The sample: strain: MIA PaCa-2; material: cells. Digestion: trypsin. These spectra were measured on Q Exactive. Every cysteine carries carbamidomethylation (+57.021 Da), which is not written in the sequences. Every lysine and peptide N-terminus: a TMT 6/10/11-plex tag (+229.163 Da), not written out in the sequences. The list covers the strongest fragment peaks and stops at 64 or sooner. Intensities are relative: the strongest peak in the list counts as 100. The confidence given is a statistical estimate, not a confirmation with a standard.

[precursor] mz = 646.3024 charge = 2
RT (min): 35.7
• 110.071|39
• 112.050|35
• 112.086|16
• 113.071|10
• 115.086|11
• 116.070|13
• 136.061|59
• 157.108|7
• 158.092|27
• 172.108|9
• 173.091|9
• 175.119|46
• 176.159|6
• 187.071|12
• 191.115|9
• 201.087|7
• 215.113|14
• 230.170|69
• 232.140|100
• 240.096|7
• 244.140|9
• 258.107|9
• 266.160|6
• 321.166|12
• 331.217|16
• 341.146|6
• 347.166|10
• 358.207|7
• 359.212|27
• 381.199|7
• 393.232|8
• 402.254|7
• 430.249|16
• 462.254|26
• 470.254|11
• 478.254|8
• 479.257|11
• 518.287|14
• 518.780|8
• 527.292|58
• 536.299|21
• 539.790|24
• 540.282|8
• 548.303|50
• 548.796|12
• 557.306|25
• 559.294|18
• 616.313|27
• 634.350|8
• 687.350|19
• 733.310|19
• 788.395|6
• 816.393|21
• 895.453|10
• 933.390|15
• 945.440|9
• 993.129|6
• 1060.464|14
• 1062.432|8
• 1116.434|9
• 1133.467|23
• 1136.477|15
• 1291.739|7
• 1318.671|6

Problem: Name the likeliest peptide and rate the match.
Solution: EAEGAEEDGR (confidence 99%)

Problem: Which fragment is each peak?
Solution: immonium R-NH3 112.086, y1-H2O 157.108, y1-NH3 158.092, y1 175.119, y2-NH3 215.113, intact tag 230.170, y2 232.140, internal AEG-H2O 240.096, internal AEG 258.107, a1 331.217, y3 347.166, b1 359.212, a2 402.254, b2 430.249, b3 559.294, b4 616.313, b5 687.350, y7 733.310, a6 788.395, b6 816.393, y9 933.390, b7 945.440, b8 1060.464

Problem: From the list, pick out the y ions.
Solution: y1, y2, y3, y7 and y9.

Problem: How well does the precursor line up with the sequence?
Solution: Since the calculated m/z is 646.3018, the error works out to +0.9 ppm.